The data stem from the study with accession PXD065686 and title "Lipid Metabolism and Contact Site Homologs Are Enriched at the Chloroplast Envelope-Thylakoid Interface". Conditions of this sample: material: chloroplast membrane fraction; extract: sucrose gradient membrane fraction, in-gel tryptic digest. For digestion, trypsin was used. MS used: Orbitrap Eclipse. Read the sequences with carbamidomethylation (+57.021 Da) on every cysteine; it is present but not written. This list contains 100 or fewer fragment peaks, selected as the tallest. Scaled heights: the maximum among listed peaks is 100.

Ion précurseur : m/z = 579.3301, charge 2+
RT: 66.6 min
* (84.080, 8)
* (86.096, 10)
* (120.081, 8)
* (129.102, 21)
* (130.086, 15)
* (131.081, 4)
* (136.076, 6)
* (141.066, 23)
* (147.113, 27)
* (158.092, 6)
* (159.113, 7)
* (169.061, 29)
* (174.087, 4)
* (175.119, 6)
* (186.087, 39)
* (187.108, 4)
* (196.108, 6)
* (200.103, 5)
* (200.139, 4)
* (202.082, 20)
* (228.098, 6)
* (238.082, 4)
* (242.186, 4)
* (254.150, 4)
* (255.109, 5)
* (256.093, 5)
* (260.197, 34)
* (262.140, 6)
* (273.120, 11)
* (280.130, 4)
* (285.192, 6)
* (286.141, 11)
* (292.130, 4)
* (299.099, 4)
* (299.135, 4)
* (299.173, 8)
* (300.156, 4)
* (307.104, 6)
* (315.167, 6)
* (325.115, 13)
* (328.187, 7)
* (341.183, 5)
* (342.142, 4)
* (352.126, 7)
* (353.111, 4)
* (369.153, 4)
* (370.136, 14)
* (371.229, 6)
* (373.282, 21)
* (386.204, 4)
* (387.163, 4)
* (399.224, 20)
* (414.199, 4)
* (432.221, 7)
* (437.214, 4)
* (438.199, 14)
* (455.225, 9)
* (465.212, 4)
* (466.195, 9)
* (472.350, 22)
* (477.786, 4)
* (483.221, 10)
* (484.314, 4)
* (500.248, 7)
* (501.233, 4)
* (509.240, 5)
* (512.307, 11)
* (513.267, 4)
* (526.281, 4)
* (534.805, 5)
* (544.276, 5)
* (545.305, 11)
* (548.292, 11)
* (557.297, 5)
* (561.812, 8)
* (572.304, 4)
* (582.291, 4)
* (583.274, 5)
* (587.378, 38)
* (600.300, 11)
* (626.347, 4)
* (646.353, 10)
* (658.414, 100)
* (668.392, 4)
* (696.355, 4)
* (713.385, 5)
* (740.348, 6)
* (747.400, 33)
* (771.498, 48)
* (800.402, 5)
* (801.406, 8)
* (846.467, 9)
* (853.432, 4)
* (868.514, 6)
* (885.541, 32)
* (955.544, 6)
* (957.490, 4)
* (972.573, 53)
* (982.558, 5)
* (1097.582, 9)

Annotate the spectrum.
imm(K-17): 84.080
imm(L/I): 86.096
y1-18: 129.102
y1-17: 130.086
y1: 147.113
a2: 158.092
b2-17: 169.061
internal NS-28: 174.087
b2: 186.087
internal NS: 202.082
y2-18: 242.186
b3-18: 255.109
b3-17: 256.093
y2: 260.197
b3: 273.120
internal ADV: 286.141
internal NLA: 299.173
internal LAD: 300.156
internal SNL: 315.167
internal DVI: 328.187
b4-18: 369.153
b4-17: 370.136
y3: 373.282
internal SNLA: 386.204
b4: 387.163
internal LADV: 399.224
internal NLAD: 414.199
y4: 472.350
y9-18^2+: 477.786
b5-17: 483.221
b5: 500.248
y10-18^2+: 534.805
y5: 587.378
y6: 658.414
y7: 771.498
y8-17: 868.514
y8: 885.541
y9-17: 955.544
y9: 972.573

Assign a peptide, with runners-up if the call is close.
ANSNLADVILK
Certainty: confident, 99%
Also possible: none